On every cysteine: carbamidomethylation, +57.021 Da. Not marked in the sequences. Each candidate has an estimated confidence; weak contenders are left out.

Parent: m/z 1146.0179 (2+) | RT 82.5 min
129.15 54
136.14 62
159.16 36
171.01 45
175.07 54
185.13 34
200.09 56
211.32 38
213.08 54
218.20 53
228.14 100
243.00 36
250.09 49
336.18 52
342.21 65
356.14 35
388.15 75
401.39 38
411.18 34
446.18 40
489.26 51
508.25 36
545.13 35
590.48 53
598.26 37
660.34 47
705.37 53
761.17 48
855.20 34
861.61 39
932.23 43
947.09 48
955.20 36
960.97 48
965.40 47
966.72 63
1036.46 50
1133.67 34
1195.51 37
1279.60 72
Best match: VQNYGDTAYGWAMEDTTGIAK (almost certain, 99%)
Monoisotopic mass: 2290.0212 Da
Mass error: +0.0 ppm
Intensity explained: 43%
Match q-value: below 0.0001
Measured neutral mass: 2290.021 Da
Order not shown by the fragments: V1-Q2, Y4-Y9, G10-W11, M13-E14, G18-I19, A20-K21
Labelled peaks: y1-18 at 129.15, immonium Y at 136.14, immonium W at 159.16, a2 at 200.09, y2 at 218.20, b2 at 228.14, b3 at 342.21, y4 at 388.15, y5 at 489.26, y6 at 590.48, y7 at 705.37, y9 at 965.40, y10 at 1036.46, y12 at 1279.60

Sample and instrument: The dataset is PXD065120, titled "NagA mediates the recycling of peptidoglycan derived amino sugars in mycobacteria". The biological material was derived from Mycolicibacterium smegmatis. Sample details: material: whole cells; medium: Middlebrook 7H9; time: mid-exponential phase (OD600 0.8); genotype: nagA deletion mutant. Peptides were produced with trypsin as the protease. The peptides were measured on Orbitrap Fusion. Fragment masses are of low resolution, good to about 0.5 m/z.